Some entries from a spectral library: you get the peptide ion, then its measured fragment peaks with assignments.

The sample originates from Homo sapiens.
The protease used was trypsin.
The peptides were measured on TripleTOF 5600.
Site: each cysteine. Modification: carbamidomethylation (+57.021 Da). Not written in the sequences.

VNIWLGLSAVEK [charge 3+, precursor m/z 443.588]
86.094 / 35 imm(L/I)
159.082 / 10
171.106 / 9
197.089 / 7 b2-17
198.125 / 9
214.113 / 33 b2
255.143 / 8
258.135 / 16
258.146 / 21 y2-18
272.166 / 13
276.154 / 17 y2
299.686 / 23
300.171 / 11 internal IW
327.188 / 8
327.202 / 13 b3
344.196 / 8
375.215 / 20
375.228 / 21 y3
428.251 / 9 y4-18
446.261 / 34 y4
468.253 / 8
485.284 / 12 a4
513.266 / 9
513.288 / 18 b4
533.274 / 46
533.295 / 100 y5
533.316 / 22
556.354 / 21
638.354 / 8
646.382 / 19 y6
646.397 / 9
655.378 / 7
666.362 / 16 b6-17
669.446 / 12
683.398 / 34 b6
685.380 / 8 y7-18
703.387 / 46 y7
703.410 / 65
796.470 / 9 b7
816.493 / 13 y8
P(correct): 99%

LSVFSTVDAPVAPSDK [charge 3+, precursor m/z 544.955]
86.097 / 27 imm(L/I)
129.106 / 11 y1-18
169.131 / 12
197.130 / 17 internal PV
201.124 / 12 b2
215.102 / 13 y4-17^2
219.150 / 13
262.145 / 17 y2
268.170 / 13 internal APV
282.182 / 25 b3-18
286.146 / 11 internal VDA
300.121 / 13 internal PSD
300.154 / 15 y6-17^2
316.168 / 11
318.140 / 21
349.180 / 13 y3
357.204 / 33 y7^2
371.159 / 16 internal APSD
428.223 / 22 y4-18
446.226 / 100 y4
446.265 / 17
468.234 / 15
499.260 / 14 y5-18
517.250 / 12
517.271 / 65 y5
518.247 / 15
599.318 / 11 y6-17
603.306 / 12
616.333 / 20 y6
617.345 / 23 b6-18
713.382 / 68 y7
713.407 / 69
714.373 / 23
784.430 / 24 y8
804.410 / 14
804.444 / 11
820.445 / 21
849.451 / 26 b8
899.457 / 36 y9
900.445 / 14
P(correct): 99%